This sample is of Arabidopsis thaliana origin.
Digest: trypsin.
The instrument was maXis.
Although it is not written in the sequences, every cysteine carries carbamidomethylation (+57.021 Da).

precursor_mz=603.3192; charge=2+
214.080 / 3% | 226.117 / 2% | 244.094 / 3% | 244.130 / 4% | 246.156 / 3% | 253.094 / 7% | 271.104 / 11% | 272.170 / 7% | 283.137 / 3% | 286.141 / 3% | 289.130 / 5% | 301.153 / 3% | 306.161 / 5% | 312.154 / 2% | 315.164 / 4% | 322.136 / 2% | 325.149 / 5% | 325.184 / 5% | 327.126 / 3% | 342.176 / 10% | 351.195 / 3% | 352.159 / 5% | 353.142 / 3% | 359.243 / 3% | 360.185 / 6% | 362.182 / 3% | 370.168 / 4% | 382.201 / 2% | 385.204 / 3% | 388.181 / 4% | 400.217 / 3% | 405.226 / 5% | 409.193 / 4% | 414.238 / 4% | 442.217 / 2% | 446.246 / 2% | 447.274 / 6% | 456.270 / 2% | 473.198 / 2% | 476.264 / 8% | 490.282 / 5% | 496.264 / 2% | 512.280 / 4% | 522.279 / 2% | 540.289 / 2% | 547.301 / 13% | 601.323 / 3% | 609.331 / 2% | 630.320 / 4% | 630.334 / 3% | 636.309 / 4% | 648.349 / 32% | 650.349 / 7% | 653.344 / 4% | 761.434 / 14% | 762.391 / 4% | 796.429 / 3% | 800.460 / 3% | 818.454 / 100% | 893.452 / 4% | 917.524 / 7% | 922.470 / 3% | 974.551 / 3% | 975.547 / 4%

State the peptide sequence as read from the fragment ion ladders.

In neutral form, the 2+ precursor at m/z 603.3192 has a mass of 1204.624 Da.

y series from the C-terminal end, starting value H2O + H+ (19.018):
y2 306.161: +287.143 = possibly M + R, or T + W
y3 405.226: +99.065 = V
y4 476.264: +71.038 = A
y5 547.301: +71.037 = A
y6 648.349: +101.048 = T
y7 761.434: +113.085 = L/I
y8 818.454: +57.020 = G
y9 917.524: +99.070 = V
y10 974.551: +57.027 = G
From the final y ion to the full peptide (MH+): 231.08 = possibly A + C(+57.02)

Reading, N- to C-terminus: [231.08 Da]GVGLTAAV[287.143 Da] (unresolved stretches are given as masses). I and L are not distinguished.

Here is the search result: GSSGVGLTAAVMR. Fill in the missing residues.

- GSS: calculated 231.086, observed 231.08
- MR: calculated 287.142, observed 287.143
Whole peptide: calculated 1204.623 Da, measured 1204.624.

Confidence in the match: 0.99
Assigned peaks: 818.454: y8; 648.349: y6; 761.434: y7; 547.301: y5; 271.104: b4-H2O; 476.264: y4; 917.524: y9; 360.185: a5; 405.226: y3; 289.130: y2-NH3; 306.161: y2; 388.181: b5; 370.168: b5-H2O; 244.130: internal SGV; 630.334: y6-H2O; 214.080: b3-H2O; 974.551: y10; 226.117: internal SGV-H2O